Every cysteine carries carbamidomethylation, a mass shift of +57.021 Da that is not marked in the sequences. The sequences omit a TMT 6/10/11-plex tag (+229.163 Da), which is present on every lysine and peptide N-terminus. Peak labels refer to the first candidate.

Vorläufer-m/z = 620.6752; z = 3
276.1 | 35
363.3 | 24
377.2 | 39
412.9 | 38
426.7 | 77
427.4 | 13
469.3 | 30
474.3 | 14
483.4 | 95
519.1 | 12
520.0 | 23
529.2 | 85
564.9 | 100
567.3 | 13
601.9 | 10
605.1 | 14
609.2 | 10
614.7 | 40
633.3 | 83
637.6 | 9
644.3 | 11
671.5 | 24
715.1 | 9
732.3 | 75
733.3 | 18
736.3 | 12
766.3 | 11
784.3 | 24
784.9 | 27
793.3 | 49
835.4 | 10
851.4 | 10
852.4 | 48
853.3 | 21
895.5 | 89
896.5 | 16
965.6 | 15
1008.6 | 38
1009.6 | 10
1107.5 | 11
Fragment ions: 276.1 = y2, 377.2 = b5(2+), 426.7 = b6(2+), 474.3 = b7-H2O(2+), 483.4 = b7(2+), 519.1 = y4, 529.2 = b12(3+), 564.9 = b8(2+), 633.3 = y5, 671.5 = b10(2+), 715.1 = b11(2+), 732.3 = y6, 733.3 = y6 13C, 793.3 = b12(2+), 835.4 = b6-NH3, 895.5 = y7, 896.5 = y7 13C, 965.6 = b7, 1008.6 = y8, 1009.6 = y8 13C, 1107.5 = y9
Suggested sequence: RNPGVVIYVNSRPC
Estimated probability: 99%
Chemical formula: C78[13C]4H135N24[15N]O22S
Precursor error: -0.1 ppm
Intensity explained: 70%
Bonds covered: 8 of 13
Protein: Large ribosomal subunit protein mL43 (MRPL43, Q8N983)
Location: 57-70
Species: Homo sapiens
Measured neutral mass: 1859.004 Da
Cleavage: one end was not made by the enzyme
Order taken from the database: R1-V5, P13-C14

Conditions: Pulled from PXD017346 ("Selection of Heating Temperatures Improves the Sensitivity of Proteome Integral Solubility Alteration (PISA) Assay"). The sample under study is from Homo sapiens. Sample details: material: cell line lysate. The proteins underwent trypsin digestion. Instrument used: Orbitrap Fusion. Fragmentation used: CID. Fragment m/z values are accurate only to about 0.5.